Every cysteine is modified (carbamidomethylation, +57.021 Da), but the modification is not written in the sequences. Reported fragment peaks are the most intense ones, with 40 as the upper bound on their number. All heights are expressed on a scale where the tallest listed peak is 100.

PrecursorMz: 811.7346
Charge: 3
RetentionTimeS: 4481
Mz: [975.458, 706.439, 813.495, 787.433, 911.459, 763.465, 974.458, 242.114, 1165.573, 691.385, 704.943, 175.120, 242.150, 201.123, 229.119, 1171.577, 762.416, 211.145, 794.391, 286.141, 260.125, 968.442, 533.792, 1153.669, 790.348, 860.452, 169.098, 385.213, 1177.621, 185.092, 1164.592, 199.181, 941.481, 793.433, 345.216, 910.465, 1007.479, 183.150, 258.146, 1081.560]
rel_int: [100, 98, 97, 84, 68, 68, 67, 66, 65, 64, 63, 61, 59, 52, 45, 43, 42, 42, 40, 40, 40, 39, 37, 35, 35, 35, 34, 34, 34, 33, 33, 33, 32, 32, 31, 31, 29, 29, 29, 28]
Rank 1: IQQLESELQDLEM[Oxidation]ENQTLQK
Posterior probability: 0.60
Other possibilities: other (prob. 0.40)
Precursor neutral mass: 2432.182 Da
Interpreted peaks:
242.150: b(2)
794.391: y(13)-H2O^2
860.452: y(7)
941.481: b(8)
1007.479: y(8)
258.146: y(2)-NH3

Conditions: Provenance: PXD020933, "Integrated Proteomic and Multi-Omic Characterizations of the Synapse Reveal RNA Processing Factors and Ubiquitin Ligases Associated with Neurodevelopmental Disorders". Species listed for the study: Homo sapiens and Mus musculus. Recorded for this sample: strain: hiPSC-derived induced neurons; material: induced neurons; time: 3 weeks; extract: postsynaptic density fraction. The enzyme used for digestion was trypsin. The mass spectrometer used was Q Exactive, with HCD as the fragmentation method.